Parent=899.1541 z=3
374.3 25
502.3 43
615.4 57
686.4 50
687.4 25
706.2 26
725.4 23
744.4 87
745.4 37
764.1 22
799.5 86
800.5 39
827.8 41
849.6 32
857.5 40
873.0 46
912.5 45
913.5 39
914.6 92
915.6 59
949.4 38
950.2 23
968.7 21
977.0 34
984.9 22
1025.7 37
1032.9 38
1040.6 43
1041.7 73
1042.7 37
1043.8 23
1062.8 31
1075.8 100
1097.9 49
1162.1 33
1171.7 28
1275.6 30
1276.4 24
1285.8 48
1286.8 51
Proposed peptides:
  KSEEVLLLQEQINEQGLEIQNLK: almost certain
Elemental formula: C117H199N31O41
Calculated mass: 2694.4440 Da
Precursor error: -1.3 ppm
Bond coverage: 14 of 22
Protein's organism: Rattus norvegicus
Measured neutral mass: 2694.440 Da
What each peak is:
374.3	y3
502.3	y4
615.4	y5
744.4	y6
857.5	y7
914.6	y8
1171.7	y10
1285.8	y11
764.1	y13 2+
949.4	y16 2+
686.4	b6
799.5	b7
912.5	b8
1040.6	b9
706.2	b12 2+
827.8	b14 2+
1097.9	b19 2+
1162.1	b20 2+
687.4	b6 M+1
745.4	y6 M+1
800.5	b7 M+1
915.6	y8 M+1

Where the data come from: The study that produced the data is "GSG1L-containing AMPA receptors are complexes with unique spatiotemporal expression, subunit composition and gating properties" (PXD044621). The biological source of the sample is Rattus norvegicus. Recorded for this sample: material: brain membranes; extract: affinity purified protein complexes, in-gel tryptic digest. The protease used was trypsin. Acquired on LTQ Orbitrap Elite. MS2 resolution: low (0.5 m/z tolerance).